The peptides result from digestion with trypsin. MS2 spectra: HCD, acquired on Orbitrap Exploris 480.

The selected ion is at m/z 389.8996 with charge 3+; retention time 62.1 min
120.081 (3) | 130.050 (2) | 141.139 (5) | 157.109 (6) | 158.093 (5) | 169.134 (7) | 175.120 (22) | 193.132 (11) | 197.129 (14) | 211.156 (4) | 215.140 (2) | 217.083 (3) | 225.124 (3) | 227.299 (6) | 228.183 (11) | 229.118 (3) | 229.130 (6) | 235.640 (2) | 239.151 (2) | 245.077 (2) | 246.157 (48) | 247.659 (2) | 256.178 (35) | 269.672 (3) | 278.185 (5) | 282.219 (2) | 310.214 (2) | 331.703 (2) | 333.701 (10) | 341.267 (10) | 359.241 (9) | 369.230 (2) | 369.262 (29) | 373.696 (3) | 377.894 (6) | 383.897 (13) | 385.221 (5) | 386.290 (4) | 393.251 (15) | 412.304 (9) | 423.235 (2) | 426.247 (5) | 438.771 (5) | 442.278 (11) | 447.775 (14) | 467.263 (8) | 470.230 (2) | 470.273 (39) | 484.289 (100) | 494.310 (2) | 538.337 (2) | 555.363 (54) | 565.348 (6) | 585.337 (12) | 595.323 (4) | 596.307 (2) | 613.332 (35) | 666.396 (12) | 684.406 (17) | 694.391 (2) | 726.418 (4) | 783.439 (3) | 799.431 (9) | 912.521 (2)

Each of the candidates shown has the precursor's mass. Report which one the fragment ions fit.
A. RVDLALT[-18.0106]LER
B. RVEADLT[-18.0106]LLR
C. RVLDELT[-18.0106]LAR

Answer: C
b and y ions matched in the spectrum: 5 for A, 4 for B and 14 for C.

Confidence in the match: 0.90
Ion assignments: b2-17^2+ 120.081, y1-18 157.109, y1-17 158.093, int. LT[-18.0106]-28 169.134, y1 175.120, int. LT[-18.0106] 197.129, int. DE-28 217.083, a2 228.183, int. LD 229.118, y2-17 229.130, b2-17 239.151, int. DE 245.077, y2 246.157, b2 256.178, y5-17^2+ 269.672, y5^2+ 278.185, int. LT[-18.0106]L 310.214, y6-18^2+ 333.701, a3 341.267, y3 359.241, b3 369.262, precursor-18^3+ 383.897, y4 442.278, b4-17 467.263, b4 484.289, y5-17 538.337, y5 555.363, a5 585.337, b5-18 595.323, b5-17 596.307, b5 613.332, y6-18 666.396, y6 684.406, b6 726.418, y7 799.431, y8 912.521